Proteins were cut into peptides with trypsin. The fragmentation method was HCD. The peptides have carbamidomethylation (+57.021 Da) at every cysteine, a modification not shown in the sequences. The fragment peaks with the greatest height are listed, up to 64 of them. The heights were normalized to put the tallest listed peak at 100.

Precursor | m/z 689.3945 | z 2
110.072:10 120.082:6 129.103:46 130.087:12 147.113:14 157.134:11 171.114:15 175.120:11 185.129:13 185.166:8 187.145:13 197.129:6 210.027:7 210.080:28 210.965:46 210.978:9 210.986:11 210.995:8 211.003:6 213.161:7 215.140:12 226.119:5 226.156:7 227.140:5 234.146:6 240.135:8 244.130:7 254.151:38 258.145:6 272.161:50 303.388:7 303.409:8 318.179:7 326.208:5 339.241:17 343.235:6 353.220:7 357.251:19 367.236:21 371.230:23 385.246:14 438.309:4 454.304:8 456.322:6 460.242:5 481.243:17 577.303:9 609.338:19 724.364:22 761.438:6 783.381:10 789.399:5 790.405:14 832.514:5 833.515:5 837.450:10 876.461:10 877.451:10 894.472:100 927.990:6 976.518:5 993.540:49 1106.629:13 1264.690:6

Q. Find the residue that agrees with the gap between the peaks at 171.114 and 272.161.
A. Spacing 101.047 -> threonine (T), residue mass 101.048.

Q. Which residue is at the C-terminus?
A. Lysine (K).

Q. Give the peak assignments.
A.
- y1, 147.113
- y3, 318.179
- y4, 481.243
- y5, 609.338
- y6, 724.364
- y7, 837.450
- y8, 894.472
- y9, 993.540
- y10, 1106.629
- y12, 1264.690
- b2, 171.114
- b3, 272.161
- b4, 385.246
- y1-H2O, 129.103
- y1-NH3, 130.087
- y2-NH3, 244.130
- y8-H2O, 876.461
- y8-NH3, 877.451
- y9-NH3, 976.518
- b3-H2O, 254.151
- b4-H2O, 367.236
- a4, 357.251
- internal LV-CO, 185.166
- internal TL-CO, 187.145
- internal TL-H2O, 197.129
- internal LV, 213.161
- internal TL, 215.140
- internal GTLV, 371.230

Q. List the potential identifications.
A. IGTLVGIDKYGNK, 99%

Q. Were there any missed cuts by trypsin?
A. Number missed: 1, directly after K9.